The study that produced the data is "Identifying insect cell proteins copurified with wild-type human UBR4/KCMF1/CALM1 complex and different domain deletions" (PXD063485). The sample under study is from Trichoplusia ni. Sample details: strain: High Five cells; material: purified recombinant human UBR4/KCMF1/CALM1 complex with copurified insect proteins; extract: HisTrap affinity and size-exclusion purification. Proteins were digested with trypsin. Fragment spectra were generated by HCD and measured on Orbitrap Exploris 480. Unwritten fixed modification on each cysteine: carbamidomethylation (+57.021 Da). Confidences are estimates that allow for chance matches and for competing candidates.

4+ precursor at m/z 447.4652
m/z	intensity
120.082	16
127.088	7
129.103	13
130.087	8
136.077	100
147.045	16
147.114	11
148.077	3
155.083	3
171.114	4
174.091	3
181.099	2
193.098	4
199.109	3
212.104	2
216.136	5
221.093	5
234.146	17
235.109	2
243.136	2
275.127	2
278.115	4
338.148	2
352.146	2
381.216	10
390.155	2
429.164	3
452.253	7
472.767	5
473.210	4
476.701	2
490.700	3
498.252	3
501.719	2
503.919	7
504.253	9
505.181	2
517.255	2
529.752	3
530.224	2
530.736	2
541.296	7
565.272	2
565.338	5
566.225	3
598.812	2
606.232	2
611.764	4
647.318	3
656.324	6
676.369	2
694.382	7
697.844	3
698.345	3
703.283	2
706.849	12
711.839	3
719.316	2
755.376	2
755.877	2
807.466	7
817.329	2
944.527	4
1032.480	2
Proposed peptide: YGGPTDDHHIELAFSK
Certainty: very strong
Mods: none; Theoretical neutral mass: 1785.8322 Da; Mass error: -0.3 ppm; Bonds covered: 14 of 15; Source protein: DNA topoisomerase 2 (LOC113498195, A0A7E5W079); Organism: Trichoplusia ni; Neutral mass: 1785.832 Da; Order taken from the database: Y1-G2
Assignments:
- 120.082: immonium F
- 127.088: internal GP-CO
- 129.103: y1-H2O
- 130.087: y1-NH3
- 136.077: immonium Y
- 147.114: y1
- 155.083: internal GP
- 171.114: internal PT-CO
- 181.099: internal PT-H2O
- 193.098: a2
- 199.109: internal PT
- 212.104: internal GGP
- 216.136: y2-H2O
- 221.093: b2
- 234.146: y2
- 235.109: internal FS
- 243.136: internal IE
- 275.127: internal HH
- 278.115: b3
- 381.216: y3
- 390.155: internal DHH
- 429.164: internal PTDD
- 452.253: y4
- 472.767: y8++
- 490.700: b9++
- 503.919: y13+++
- 504.253: y13+++ isotope
- 505.181: internal DDHH
- 517.255: internal HHIE
- 541.296: y9++
- 565.338: y5
- 566.225: internal PTDDH
- 598.812: y10++
- 611.764: b11++
- 647.318: y11-H2O++
- 656.324: y11++
- 676.369: y6-H2O
- 694.382: y6
- 697.844: y12-H2O++
- 698.345: y12-H2O++ isotope
- 703.283: internal PTDDHH
- 706.849: y12++
- 755.376: y13++
- 755.877: y13++ isotope
- 807.466: y7
- 944.527: y8